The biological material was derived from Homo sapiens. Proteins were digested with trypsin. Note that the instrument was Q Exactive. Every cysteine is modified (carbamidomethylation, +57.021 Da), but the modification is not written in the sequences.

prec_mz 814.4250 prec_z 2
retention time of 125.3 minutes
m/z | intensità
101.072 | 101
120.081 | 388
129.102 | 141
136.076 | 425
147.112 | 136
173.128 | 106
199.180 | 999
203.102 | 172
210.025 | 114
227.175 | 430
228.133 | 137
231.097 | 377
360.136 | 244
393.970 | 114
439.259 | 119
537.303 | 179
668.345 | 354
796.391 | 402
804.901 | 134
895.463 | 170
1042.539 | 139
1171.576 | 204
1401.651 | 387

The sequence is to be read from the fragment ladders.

A neutral mass of 1626.835 Da follows from the precursor at m/z 814.4250 with charge 2+.

y ladder (C-terminus first), start = water + proton (19.018):
y1 147.112: +128.094 = K
y ion 537.303: +390.191 = an unread stretch
y ion 668.345: +131.042 = M
y ion 796.391: +128.046 = Q
y ion 895.463: +99.072 = V
y ion 1042.539: +147.076 = F
y ion 1171.576: +129.037 = E
y ion 1401.651: +230.075 = a mass that would fit E + T
Delta mass, final y ion to intact peptide (MH+): 226.19 = an unread stretch

Reading, N- to C-terminus: [226.19 Da][230.075 Da]EFVQM[390.191 Da]K (unresolved stretches are given as masses).

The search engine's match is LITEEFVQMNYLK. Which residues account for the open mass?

Gap 226.19 -> LI (226.168)
Gap 230.075 -> TE (230.090)
Gap 390.191 -> NYL (390.190)
The peptide's calculated mass is 1626.833 Da.

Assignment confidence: 0.99
Annotation:
  101.072 Imm-Q
  120.081 Imm-F
  129.102 y1-H2O
  136.076 Imm-Y
  147.112 y1
  199.180 a2
  203.102 TE-CO internal
  227.175 b2
  228.133 VQ internal
  231.097 TE internal
  439.259 b4-H2O
  537.303 y4
  668.345 y5
  796.391 y6
  895.463 y7
  1042.539 y8
  1171.576 y9
  1401.651 y11